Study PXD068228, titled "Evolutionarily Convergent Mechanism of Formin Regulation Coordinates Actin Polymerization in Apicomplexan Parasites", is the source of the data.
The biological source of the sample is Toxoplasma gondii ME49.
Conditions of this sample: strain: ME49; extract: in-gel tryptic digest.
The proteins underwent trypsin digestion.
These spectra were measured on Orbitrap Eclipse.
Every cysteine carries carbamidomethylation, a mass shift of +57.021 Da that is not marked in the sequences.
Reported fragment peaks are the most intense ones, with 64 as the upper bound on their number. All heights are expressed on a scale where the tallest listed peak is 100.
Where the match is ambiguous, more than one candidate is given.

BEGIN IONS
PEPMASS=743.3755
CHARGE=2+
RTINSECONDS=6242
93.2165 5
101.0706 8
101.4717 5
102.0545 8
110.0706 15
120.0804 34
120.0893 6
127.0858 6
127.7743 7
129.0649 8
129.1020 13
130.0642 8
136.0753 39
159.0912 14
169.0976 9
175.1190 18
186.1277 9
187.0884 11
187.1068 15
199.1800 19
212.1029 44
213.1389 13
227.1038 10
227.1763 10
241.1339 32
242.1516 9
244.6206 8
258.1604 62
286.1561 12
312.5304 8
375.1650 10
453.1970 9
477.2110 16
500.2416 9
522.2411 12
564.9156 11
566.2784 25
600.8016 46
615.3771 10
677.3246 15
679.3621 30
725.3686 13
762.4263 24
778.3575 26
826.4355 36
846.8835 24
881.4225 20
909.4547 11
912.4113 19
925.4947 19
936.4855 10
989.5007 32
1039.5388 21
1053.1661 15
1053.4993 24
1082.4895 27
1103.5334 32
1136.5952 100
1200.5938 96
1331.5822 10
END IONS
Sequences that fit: {"WVPNYFLLM(+15.99)MR": "50%", "WVPNYFLLMM(+15.99)R": "50%"}
The site of the modification is ambiguous.
Species: Toxoplasma gondii | Measured neutral mass: 1484.736 Da
Ion assignments (top candidate):
m/z 175.1190: y1
m/z 453.1970: y3
m/z 566.2784: y4
m/z 679.3621: y5
m/z 826.4355: y6
m/z 989.5007: y7
m/z 1103.5334: y8
m/z 1200.5938: y9
m/z 600.8016: y9++
m/z 286.1561: b2
m/z 925.4947: y7-CH4SO
m/z 1039.5388: y8-CH4SO
m/z 1136.5952: y9-CH4SO
m/z 258.1604: a2
m/z 375.1650: internal-PNY
m/z 120.0804: imm(F)
m/z 136.0753: imm(Y)
m/z 159.0912: imm(W)